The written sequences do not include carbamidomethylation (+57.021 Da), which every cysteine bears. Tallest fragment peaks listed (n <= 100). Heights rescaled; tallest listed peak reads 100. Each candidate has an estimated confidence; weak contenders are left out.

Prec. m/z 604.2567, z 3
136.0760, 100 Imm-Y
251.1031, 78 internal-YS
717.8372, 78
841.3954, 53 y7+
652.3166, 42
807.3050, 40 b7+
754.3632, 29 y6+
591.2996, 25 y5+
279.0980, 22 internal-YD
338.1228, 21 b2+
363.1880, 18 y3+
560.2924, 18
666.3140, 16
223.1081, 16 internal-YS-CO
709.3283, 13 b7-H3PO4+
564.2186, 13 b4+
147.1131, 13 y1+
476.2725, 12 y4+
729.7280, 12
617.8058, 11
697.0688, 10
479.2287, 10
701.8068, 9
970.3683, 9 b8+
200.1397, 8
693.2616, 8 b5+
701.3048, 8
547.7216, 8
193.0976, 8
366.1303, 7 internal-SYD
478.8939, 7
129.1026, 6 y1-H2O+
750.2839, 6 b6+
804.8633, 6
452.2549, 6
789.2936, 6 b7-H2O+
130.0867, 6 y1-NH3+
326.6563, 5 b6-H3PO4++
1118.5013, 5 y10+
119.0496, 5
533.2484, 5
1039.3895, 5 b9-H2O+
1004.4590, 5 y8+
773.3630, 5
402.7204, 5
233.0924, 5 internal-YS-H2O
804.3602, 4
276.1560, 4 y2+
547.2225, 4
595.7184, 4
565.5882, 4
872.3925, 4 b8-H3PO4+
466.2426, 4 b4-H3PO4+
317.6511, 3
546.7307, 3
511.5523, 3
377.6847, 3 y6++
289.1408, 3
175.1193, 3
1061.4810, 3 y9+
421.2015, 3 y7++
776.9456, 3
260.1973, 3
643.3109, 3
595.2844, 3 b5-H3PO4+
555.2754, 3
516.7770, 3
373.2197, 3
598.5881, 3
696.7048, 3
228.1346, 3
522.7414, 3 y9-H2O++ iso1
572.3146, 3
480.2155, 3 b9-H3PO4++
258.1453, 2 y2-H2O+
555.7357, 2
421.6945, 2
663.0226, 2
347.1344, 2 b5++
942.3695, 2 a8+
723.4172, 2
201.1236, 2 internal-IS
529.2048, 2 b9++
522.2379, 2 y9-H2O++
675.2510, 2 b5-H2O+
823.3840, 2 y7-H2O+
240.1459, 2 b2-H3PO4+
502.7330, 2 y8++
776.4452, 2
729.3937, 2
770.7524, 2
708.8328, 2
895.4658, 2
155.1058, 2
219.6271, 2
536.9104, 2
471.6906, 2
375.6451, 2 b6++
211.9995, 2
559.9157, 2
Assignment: RT[+79.9663]PEEGGYSYDISEK (prob. 99%)
Bond coverage: 12 of 14
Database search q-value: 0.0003
Protein: Microtubule-associated protein 1B (MAP1B, P46821)
Species: Homo sapiens
Residues the ladder does not order: R1-T2, P3-E4

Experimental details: Material from Homo sapiens was analysed. Recorded for this sample: material: brain tissue, entorhinal cortex; clinical group: Alzheimer's disease (Braak stage III-IV); extract: Fe(III)-IMAC phosphopeptide enrichment. The protein sample was treated with trypsin for digestion. Setup: Q Exactive HF, HCD.